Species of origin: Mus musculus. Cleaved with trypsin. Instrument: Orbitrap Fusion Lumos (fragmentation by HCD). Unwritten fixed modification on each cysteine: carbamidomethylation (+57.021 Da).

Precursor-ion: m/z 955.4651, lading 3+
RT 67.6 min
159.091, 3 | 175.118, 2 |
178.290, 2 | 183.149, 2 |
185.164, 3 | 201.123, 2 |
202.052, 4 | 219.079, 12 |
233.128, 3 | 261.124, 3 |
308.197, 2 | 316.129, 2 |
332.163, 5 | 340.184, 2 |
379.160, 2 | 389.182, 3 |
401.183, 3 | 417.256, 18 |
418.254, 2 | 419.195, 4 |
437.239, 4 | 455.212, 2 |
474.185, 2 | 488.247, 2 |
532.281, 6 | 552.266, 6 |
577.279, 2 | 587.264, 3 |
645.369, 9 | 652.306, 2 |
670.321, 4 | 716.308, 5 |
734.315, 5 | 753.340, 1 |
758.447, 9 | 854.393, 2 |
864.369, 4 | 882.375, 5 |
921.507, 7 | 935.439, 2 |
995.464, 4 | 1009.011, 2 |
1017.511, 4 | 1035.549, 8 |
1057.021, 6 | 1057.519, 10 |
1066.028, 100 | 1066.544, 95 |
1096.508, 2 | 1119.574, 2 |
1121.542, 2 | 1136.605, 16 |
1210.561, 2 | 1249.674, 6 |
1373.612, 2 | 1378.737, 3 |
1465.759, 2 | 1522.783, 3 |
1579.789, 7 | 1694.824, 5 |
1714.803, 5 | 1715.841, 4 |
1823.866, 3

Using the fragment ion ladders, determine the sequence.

Precursor at m/z 955.4651 and 3+, hence neutral mass 2863.373 Da.

y-ion series, C-terminus onward, starting at 19.018 (water plus a proton):
y1 175.118: +156.100 = R
y? 417.256: +242.138 = a mass that would fit E + L/I, or K + N
y? 532.281: +115.025 = D
y? 645.369: +113.088 = L/I
y? 758.447: +113.078 = L/I
y? 921.507: +163.060 = Y
y? 1035.549: +114.042 = N
y? 1136.605: +101.056 = T
y? 1249.674: +113.069 = L/I
y? 1465.759: +216.085 = a mass that would fit D + T, or E + S
y? 1522.783: +57.024 = G
y? 1579.789: +57.006 = G
y? 1694.824: +115.035 = D
y? 1823.866: +129.042 = E
Going from the last y ion to the whole peptide (MH+): 1040.51 = residues not identified by this step

b ladder from the N-terminus, baseline proton = 1.007:
b2 219.079: +218.072 = a mass that would fit A + M(+15.99), or M + S
b3 332.163: +113.084 = L/I
b4 419.195: +87.032 = S
b6 734.315: +315.120 = a mass that would fit E + W

Given the precursor mass, the b ion at 734.315 and the y ion at 1823.866 break bonds that are 307.21 apart: residues not identified by this step

These singly charged ions give only part of the sequence: [218.072]LS[315.120][307.21]EDGG[216.085]LTNYLLD[242.138]R. Leu and Ile weigh the same, so both are written L.

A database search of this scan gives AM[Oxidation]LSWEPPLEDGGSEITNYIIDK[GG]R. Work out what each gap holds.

218.072 = AM[Oxidation] (calculated 218.073)
315.120 = WE (calculated 315.122)
307.21 = PPL (calculated 307.190)
216.085 = SE (calculated 216.075)
242.138 = K[GG] (calculated 242.138)
Peptide mass: 2863.370 Da (calculated).

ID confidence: very strong, 99%
Interpreted peaks:
159.09 immonium W
175.12 y1
201.12 internal LS
219.08 b2
261.12 internal M[Oxidation]L
308.20 internal PPL
316.13 internal WE
332.16 b3
340.18 internal PLE
379.16 internal TNY
401.18 b4-H2O
417.26 y2
419.20 b4
437.24 internal EPPL
455.21 internal PLED
532.28 y3
552.27 internal PPLED
587.26 b5-H2O
645.37 y4
670.32 b6-CH4SO
716.31 b6-H2O
734.32 b6
758.45 y5
921.51 y6
1009.01 y17-NH3^2
1017.51 y17^2
1035.55 y7
1057.02 y18-H2O^2
1057.52 y18-NH3^2
1066.03 y18^2
1119.57 y8-NH3
1121.54 y19-H2O^2
1136.61 y8
1249.67 y9
1378.74 y10
1465.76 y11
1522.78 y12
1579.79 y13
1694.82 y14
1823.87 y15